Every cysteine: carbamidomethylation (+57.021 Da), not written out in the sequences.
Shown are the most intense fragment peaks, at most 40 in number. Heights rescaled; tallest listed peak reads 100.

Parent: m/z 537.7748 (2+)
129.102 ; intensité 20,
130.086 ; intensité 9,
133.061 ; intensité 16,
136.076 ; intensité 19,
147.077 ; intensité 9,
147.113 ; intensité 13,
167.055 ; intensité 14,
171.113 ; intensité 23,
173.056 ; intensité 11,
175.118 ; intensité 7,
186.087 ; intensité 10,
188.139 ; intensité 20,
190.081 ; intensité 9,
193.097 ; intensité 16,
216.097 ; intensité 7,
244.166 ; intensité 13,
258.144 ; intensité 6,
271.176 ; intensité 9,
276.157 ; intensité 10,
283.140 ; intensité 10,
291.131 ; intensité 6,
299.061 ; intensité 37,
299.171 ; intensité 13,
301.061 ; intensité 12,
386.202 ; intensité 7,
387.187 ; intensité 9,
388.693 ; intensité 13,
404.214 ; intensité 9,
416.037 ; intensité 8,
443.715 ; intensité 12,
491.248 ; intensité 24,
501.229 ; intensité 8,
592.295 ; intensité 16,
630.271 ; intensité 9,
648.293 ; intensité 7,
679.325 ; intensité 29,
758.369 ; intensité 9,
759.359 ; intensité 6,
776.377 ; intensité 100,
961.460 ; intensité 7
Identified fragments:
147.113,y1 +K
276.157,y2 +E
404.214,y3 +Q
491.248,y4 +S
592.295,y5 +T
679.325,y6 +S
776.377,y7 +P
388.693,y7 2+
961.460,y9 +GQ
171.113,b2 +LG
299.171,b3 +Q
129.102,y1-H2O
130.086,y1-NH3
258.144,y2-H2O
386.202,y3-H2O
387.187,y3-NH3
758.369,y7-H2O
443.715,y8-H2O 2+
271.176,a3
186.087,internal GQ
216.097,internal SQ
283.140,internal GQP
501.229,internal PSTSQ
630.271,internal PSTSQE
Rank 1: LGQPSTSQEK, secure
Molecular formula: C44H75N13O18
Monoisotopic mass: 1073.5353 Da
Mass error: -0.2 ppm
Intensity explained: 65%
Measured neutral mass: 1073.535 Da
Peptide ends: one end was not made by the enzyme
Order not fixed by the main ion series: none

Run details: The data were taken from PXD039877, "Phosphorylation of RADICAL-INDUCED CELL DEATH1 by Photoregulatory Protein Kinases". organism=Arabidopsis thaliana. Protease for the digest: trypsin. Run on Q Exactive HF, fragmented with HCD.